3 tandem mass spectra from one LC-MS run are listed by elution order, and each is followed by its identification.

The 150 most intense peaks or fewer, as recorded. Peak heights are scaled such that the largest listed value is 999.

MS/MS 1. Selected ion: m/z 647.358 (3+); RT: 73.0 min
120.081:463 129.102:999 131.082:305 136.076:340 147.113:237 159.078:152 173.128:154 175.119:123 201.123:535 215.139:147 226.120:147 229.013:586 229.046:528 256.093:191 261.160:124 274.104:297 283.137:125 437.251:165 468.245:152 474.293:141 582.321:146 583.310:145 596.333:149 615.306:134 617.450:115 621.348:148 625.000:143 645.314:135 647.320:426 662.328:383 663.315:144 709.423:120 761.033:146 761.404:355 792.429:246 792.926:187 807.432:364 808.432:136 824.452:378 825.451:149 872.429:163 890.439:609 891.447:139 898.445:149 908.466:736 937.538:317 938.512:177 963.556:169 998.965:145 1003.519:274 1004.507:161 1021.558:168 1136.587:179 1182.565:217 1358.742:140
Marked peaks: [(147.113, "y1"), (761.404, "y6"), (890.439, "y7"), (1358.742, "y11"), (792.429, "y13^2"), (582.321, "b5"), (824.452, "b7"), (937.538, "b8"), (129.102, "y1-H2O"), (872.429, "y7-H2O"), (201.123, "a2"), (468.245, "internal-PQLE"), (792.926, "y13^2 13C"), (825.451, "b7 13C"), (891.447, "y7 13C")]
Hits:
1) DIKPQLELIEDEEKLK (probable)
Further peaks fit a co-eluting peptide: ASDLTDAFVEVK (2+), giving b2 159.078, b3 274.104, y4 474.293, y8 908.466, y9 1021.558, y10 1136.587

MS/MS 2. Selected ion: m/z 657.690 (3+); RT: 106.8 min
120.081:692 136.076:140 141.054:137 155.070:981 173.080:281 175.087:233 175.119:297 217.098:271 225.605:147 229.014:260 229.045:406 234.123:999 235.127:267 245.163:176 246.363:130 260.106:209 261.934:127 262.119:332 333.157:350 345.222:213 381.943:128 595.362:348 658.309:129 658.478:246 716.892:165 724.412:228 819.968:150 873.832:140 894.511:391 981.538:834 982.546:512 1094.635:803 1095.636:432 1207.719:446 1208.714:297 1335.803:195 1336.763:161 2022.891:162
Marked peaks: [(175.119, "y1"), (345.222, "y3"), (595.362, "y5"), (724.412, "y6"), (894.511, "y8"), (981.538, "y9"), (1094.635, "y10"), (1207.719, "y11"), (819.968, "y15^2"), (262.119, "b2"), (333.157, "b3"), (234.123, "a2"), (260.106, "internal-MQ"), (120.081, "imm(F)"), (235.127, "a2 13C"), (982.546, "y9 13C"), (1095.636, "y10 13C"), (1208.714, "y11 13C")]
Hits:
1) NFATAMQILSGLEHLAVR (secure)

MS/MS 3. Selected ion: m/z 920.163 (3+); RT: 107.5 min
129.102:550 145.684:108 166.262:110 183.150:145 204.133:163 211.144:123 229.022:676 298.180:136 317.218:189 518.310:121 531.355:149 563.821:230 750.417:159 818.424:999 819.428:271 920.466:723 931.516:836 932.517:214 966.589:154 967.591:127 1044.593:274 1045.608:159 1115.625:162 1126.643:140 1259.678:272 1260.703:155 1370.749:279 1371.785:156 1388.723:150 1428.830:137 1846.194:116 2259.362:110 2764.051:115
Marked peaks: [(204.133, "y2"), (317.218, "y3"), (531.355, "y5"), (818.424, "y8"), (931.516, "y9"), (1044.593, "y10"), (1115.625, "y11"), (1259.678, "y13"), (1388.723, "y14"), (966.589, "b9"), (1126.643, "b10"), (563.821, "b10^2"), (1370.749, "b12"), (750.417, "b13^2"), (129.102, "y1-H2O"), (183.150, "internal-LP-CO"), (211.144, "internal-LP"), (819.428, "y8 13C"), (932.517, "y9 13C"), (967.591, "b9 13C")]
Hits:
1) KLPLTTLAQC(cam)LMEGSAILGDDTLLGK (probable)

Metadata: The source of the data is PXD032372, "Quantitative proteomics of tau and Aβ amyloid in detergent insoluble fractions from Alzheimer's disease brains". Source organism: Homo sapiens. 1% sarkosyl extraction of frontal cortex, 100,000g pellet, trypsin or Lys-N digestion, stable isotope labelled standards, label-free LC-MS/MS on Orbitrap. Sample details: material: frontal cortex; clinical group: Alzheimer's disease. enzyme=trypsin. Instrument: Orbitrap Eclipse, HCD.